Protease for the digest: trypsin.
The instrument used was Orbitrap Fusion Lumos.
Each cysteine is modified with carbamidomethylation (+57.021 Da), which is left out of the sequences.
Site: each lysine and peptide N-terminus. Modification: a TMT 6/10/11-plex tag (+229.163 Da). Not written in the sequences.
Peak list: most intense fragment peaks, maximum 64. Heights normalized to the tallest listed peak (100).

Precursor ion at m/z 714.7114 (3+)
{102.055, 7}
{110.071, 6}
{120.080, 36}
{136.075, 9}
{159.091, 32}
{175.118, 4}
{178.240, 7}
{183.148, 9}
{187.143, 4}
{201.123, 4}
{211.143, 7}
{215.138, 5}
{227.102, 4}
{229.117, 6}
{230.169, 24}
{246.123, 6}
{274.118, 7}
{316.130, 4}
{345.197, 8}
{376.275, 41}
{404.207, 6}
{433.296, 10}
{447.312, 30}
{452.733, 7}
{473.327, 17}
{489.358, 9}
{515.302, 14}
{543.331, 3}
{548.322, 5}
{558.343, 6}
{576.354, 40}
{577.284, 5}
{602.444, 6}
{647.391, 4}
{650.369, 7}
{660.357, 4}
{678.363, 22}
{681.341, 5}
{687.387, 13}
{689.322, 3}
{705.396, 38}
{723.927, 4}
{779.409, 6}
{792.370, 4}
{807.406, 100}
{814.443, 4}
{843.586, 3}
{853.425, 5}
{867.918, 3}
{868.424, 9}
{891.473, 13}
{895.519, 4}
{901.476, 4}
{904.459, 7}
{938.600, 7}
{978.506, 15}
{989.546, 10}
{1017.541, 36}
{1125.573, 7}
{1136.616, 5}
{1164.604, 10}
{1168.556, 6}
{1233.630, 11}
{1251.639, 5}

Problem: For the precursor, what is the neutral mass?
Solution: First m/z − 1.00728, then × 3: 2141.112 Da.

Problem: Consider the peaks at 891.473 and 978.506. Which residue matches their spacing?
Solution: It works out to 87.033, which fits serine (S) (residue mass 87.032).

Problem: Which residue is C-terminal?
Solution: K, lysine.

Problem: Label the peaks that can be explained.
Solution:
376.28	y1
447.31	y2
576.35	y3
705.40	y4
891.47	y5
978.51	y6
1125.57	y7
345.20	b1
515.30	b3
678.36	b4
807.41	b5
904.46	b6
1017.54	b7
1164.60	b8
1251.64	b9
558.34	y3-H2O
687.39	y4-H2O
660.36	b4-H2O
1233.63	b9-H2O
650.37	a4
779.41	a5
989.55	a7
1136.62	a8
183.15	internal PL-CO
211.14	internal PL
227.10	internal EP
246.12	internal SW-CO
274.12	internal SW
316.13	internal WE
102.06	imm. E
120.08	imm. F
136.08	imm. Y
159.09	imm. W
230.17	intact tag

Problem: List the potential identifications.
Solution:
  DLGYEPLFSWEEAK (prob. 0.99)